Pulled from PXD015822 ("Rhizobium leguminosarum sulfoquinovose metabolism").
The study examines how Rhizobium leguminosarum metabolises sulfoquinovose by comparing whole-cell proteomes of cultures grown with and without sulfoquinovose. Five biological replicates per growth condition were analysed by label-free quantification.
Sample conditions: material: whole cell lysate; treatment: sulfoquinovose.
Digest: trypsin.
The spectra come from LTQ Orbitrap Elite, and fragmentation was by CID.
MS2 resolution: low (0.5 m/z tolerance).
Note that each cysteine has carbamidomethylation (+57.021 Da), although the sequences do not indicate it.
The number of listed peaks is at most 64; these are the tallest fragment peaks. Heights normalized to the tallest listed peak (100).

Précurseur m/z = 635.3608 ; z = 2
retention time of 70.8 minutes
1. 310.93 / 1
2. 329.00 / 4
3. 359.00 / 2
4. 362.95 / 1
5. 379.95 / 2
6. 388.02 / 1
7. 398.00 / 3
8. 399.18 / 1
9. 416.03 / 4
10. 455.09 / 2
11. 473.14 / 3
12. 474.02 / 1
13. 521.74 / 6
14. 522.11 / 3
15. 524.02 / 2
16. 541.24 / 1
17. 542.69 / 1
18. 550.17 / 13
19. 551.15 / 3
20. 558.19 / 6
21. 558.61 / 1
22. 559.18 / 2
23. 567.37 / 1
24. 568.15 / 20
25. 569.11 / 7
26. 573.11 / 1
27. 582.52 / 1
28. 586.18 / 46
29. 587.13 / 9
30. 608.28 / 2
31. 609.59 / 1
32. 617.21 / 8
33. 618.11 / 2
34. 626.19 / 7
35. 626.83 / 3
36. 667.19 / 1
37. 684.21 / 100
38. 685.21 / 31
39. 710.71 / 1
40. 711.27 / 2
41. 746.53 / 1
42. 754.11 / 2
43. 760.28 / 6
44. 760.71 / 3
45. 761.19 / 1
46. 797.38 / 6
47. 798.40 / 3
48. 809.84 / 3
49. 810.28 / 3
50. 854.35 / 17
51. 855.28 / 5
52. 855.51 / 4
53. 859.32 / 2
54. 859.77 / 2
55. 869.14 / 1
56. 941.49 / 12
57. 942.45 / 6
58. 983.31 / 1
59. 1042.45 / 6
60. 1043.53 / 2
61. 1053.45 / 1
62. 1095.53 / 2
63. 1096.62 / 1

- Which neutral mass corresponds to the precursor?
  From (m/z − 1.00728) × 2 we get 1268.707 Da.

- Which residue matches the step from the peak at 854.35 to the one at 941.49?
  The residue matching the gap of 87.14 is serine (S), residue mass 87.03.

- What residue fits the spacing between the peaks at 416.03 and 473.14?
  The separation is 57.11, consistent with glycine (G) at residue mass 57.02.

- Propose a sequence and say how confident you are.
  * GGITSGIPADLIR (confidence 99%)

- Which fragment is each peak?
  b4 329.00, b5-H2O 398.00, b5-H2O isotope 399.18, b5 416.03, b6-H2O 455.09, b6 473.14, b6 isotope 474.02, y10 2+ 521.74, a7 558.19, b7-H2O 568.15, b7-H2O isotope 569.11, b7 586.18, prec-H2O 2+ 626.19, y6 684.21, y6 isotope 685.21, y7 797.38, y7 isotope 798.40, y8 854.35, y8 isotope 855.28, y9 941.49, y9 isotope 942.45, y10 1042.45, y10 isotope 1043.53, b12 1095.53, b12 isotope 1096.62